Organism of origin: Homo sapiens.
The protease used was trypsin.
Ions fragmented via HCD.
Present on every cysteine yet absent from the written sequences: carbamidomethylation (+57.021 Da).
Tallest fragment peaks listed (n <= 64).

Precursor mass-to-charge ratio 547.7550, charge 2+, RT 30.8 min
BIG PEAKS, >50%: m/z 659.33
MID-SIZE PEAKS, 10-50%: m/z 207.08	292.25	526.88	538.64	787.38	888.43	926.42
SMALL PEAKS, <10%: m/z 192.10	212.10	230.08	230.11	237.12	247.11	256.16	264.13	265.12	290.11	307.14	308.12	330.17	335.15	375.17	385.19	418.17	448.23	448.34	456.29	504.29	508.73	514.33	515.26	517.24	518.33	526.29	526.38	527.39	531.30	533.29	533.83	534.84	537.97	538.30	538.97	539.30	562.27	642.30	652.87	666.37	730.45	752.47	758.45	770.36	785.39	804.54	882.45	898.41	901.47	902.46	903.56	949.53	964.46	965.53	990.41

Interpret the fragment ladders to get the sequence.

Converting the precursor at m/z 547.7550 (2+) to neutral mass gives 1093.495 Da.

y series read C-terminus first; origin at water plus a proton (19.018):
y2 335.15: +316.13 = a gap, perhaps C(+57.02) + R
y3 448.23: +113.08 = L/I
y4 562.27: +114.04 = N
y5 659.33: +97.06 = P
y6 787.38: +128.05 = Q
y7 888.43: +101.05 = T
Beyond the last y ion, up to the whole peptide (MH+): 206.07 = Y with the terminal +43.01

In the b series, reading runs from the N-terminus and begins at a proton (1.007):
b1 207.08: +206.07 = Y with the terminal +43.01
b2 308.12: +101.04 = T

Sequence with mass gaps: (carb)-YTQPNL[316.13]. Any L could be I.

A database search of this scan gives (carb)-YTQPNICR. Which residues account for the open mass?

- C(cam)R: calculated 316.132, observed 316.13
Its calculated mass is 1093.497 Da, and the precursor gives 1093.495.

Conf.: almost certain, 99%
Ion assignments: b1 (207.08), internal-PN (212.10), internal-TQ (230.11), b2-H2O (290.11), b2 (308.12), y5^2 (330.17), y2 (335.15), b3-H2O (418.17), y3 (448.23), y4 (562.27), y5-NH3 (642.30), y5 (659.33), y6-NH3 (770.36), y6 (787.38), y7 (888.43)